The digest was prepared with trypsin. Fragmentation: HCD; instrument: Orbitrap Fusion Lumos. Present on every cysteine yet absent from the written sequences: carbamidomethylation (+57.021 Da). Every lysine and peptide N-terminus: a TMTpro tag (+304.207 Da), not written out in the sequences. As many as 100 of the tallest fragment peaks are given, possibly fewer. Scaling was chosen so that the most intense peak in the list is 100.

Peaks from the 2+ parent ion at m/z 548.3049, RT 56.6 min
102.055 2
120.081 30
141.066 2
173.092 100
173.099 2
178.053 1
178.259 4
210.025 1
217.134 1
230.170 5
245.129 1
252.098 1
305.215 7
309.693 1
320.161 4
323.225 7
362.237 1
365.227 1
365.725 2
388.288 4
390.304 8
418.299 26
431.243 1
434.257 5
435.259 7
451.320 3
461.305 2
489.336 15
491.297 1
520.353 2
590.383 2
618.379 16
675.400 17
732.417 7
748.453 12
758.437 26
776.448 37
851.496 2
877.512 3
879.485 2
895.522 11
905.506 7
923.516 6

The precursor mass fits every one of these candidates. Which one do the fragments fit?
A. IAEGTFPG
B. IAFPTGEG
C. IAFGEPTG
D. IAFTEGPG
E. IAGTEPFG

A

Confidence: 99%
What each peak is:
102.055: Imm-E
120.081: Imm-F
173.092: y2
217.134: internal-FP-CO
245.129: internal-FP
305.215: whole tag
320.161: y3
390.304: a1
418.299: b1
489.336: b2
590.383: a3
618.379: b3
675.400: b4
748.453: a5
758.437: b5-H2O
776.448: b5
895.522: a6
905.506: b6-H2O
923.516: b6